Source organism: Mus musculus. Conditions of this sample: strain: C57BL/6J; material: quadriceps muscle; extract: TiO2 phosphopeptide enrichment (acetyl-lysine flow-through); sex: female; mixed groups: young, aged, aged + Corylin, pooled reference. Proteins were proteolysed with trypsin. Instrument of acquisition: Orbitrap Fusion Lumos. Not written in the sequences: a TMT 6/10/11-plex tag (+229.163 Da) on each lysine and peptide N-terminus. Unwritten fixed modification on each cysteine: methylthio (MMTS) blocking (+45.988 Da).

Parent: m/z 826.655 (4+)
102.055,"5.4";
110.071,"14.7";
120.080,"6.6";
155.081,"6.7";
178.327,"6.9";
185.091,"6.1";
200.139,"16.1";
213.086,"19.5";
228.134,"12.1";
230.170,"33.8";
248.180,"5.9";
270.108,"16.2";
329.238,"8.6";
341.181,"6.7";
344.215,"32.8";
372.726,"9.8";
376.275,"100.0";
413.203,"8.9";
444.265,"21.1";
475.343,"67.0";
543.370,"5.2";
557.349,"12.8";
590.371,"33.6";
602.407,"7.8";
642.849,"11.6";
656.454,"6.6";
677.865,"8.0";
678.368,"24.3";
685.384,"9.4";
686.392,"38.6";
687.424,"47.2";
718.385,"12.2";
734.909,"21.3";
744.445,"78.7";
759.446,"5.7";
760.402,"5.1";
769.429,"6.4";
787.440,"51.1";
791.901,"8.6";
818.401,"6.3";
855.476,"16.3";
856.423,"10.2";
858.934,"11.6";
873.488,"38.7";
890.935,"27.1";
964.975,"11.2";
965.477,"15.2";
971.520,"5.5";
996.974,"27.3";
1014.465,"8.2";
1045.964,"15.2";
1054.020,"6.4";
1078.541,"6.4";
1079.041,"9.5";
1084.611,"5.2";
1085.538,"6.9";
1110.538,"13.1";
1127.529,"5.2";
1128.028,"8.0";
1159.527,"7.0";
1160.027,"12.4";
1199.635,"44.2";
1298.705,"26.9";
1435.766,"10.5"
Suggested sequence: VDLETPSLDVHM[+15.9949]ES[+79.9663]PDINIEGPDVK
Probability correct: 99%
Calculated mass: 3302.6035 Da
Backbone bonds with an ion: 20 of 24
Organism: Mus musculus
Measured neutral mass: 3302.591 Da
Residues whose order the peaks leave open: P6-S7, S14-D16, I17-N18
Annotation: y1+ +K = 376.275; y2+ +V = 475.343; y3+ +D = 590.371; y4+ +P = 687.424; y4++ = 344.215; y5+ +G = 744.445; y5++ = 372.726; y6+ +E = 873.488; b1+ +V = 329.238; b2+ +D = 444.265; b3+ +L = 557.349; b4+ +E = 686.392; b5+ +T = 787.440; b7+ +PS = 971.520; b8+ +L = 1084.611; b9+ +D = 1199.635; b10+ +V = 1298.705; b11+ +H = 1435.766; b11++ = 718.385; b12++ +M[+15.9949] = 791.901; b13++ +E = 856.423; b16++ +S[+79.9663]PD = 1045.964; b18++ +IN = 1159.527; y6-H2O+ = 855.476; b5-H2O+ = 769.429; b14-H3PO4++ = 890.935; b16-H3PO4++ = 996.974; b18-H3PO4++ = 1110.538; a5+ = 759.446; internal GP = 155.081; internal PS = 185.091; internal IN-CO = 200.139; internal PD = 213.086; internal IN = 228.134; internal GPD = 270.108; internal PSLD = 413.203; immonium E = 102.055; immonium H = 110.071; tag ion = 230.170; b18++ 13C = 1160.027